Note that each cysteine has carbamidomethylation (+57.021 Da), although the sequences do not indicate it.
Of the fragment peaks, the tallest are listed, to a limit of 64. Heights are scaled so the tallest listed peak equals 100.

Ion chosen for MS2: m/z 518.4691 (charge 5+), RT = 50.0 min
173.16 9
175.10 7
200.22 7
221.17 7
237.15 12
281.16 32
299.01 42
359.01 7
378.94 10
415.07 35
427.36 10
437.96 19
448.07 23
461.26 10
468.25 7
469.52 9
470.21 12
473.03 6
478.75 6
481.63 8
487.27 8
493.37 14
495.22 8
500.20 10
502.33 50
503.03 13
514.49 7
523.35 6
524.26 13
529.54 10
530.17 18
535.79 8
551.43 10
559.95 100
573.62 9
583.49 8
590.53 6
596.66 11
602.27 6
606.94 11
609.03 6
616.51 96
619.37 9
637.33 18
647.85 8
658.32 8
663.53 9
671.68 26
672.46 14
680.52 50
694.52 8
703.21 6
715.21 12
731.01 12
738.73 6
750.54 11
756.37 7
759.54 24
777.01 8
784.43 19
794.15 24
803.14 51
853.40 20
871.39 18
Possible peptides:
1. NLHQSGFSLSGTQIDEGIRSASKR, probability 99%
Mods: none
Monoisotopic mass: 2587.3103 Da
Precursor mass error: -0.4 ppm
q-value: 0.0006
From protein: Dihydropyrimidinase-related protein 3 isoform X1 (DPYSL3, A0A6J0UNJ9)
Taxon: Pogona vitticeps
Matched peaks: 559.95 = y10++ | 616.51 = y11++ | 803.14 = y15++ | 680.52 = y12++ | 502.33 = y9++ | 759.54 = y14++ | 853.40 = b8-H2O | 784.43 = b7 | 437.96 = y8++ | 871.39 = b8 | 637.33 = b6 | 493.37 = b4 | 731.01 = y13++ | 461.26 = y4 | 573.62 = y16+++ | 619.37 = b6-H2O | 200.22 = a2 | 175.10 = y1 | 756.37 = a7

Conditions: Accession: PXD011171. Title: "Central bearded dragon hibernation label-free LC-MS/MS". The sample was obtained from Pogona vitticeps. Digestion of the proteins employed trypsin. The instrument was Orbitrap Fusion Lumos. MS2 resolution: low (0.5 m/z tolerance).